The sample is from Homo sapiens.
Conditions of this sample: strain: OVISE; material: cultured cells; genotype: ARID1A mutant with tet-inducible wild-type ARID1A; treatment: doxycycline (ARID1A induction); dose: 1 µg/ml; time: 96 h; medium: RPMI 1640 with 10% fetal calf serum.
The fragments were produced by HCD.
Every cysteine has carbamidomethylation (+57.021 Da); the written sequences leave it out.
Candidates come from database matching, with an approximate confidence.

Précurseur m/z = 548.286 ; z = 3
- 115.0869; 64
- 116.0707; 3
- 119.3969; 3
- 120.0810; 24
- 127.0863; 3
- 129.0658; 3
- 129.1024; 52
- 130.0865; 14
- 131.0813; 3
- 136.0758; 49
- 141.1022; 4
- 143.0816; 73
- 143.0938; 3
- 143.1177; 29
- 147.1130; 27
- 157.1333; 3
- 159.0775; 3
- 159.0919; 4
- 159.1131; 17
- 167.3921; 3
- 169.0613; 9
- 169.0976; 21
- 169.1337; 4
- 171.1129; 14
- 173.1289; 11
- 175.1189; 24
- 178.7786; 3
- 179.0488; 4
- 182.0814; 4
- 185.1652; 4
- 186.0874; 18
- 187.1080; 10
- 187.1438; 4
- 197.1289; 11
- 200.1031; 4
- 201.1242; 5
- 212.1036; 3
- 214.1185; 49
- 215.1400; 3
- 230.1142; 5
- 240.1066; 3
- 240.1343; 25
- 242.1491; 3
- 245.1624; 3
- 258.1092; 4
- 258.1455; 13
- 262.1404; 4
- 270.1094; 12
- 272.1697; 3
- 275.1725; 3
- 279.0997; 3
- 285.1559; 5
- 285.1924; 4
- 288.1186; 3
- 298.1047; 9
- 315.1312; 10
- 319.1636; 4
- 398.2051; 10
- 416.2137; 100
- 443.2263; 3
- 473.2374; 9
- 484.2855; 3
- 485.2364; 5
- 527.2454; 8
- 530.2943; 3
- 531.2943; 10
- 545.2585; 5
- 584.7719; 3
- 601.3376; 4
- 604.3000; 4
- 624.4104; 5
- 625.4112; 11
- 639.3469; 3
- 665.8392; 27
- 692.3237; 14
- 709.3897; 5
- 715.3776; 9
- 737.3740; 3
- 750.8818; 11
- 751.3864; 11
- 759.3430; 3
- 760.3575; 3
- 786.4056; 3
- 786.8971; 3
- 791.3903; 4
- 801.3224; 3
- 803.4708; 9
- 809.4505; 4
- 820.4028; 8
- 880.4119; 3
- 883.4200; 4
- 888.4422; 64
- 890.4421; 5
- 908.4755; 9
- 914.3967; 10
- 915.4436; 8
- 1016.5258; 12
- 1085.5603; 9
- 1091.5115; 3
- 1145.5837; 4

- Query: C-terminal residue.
  Residue: lysine (K).

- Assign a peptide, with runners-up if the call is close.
  AAAVGQEKPVFEPGDK, 99%

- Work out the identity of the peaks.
  y_1 = 147.11, y_2 = 262.14, y_3 = 319.16, y_4 = 416.21, y_5 = 545.26, y_6 = 692.32, y_7 = 791.39, y_8 = 888.44, y_9 = 1016.53, y_10 = 1145.58, y_12(2+) = 665.84, y_13(2+) = 715.38, y_14(2+) = 750.88, y_15(2+) = 786.41, b_2 = 143.08, b_3 = 214.12, y_1-18 = 129.10, y_1-17 = 130.09, y_4-18 = 398.21, y_5-18 = 527.25, a_2 = 115.09, int(AV-28) = 143.12, int(PV-28) = 169.13, int(AV) = 171.11, int(GQ) = 186.09, int(PV) = 197.13, int(QE-28) = 230.11, int(EK-18) = 240.13, int(AAV) = 242.15, int(QE) = 258.11, int(EK) = 258.15, int(PGD) = 270.11, int(VGQ) = 285.16, int(GQE) = 315.13, int(GQEK) = 443.23, int(PVFE) = 473.24, imm. F = 120.08, y_14(2+) iso1 = 751.39

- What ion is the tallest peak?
  The annotation at m/z 416.2137 is y_4, which stands for the last 4 residues (PGDK), charge 1+.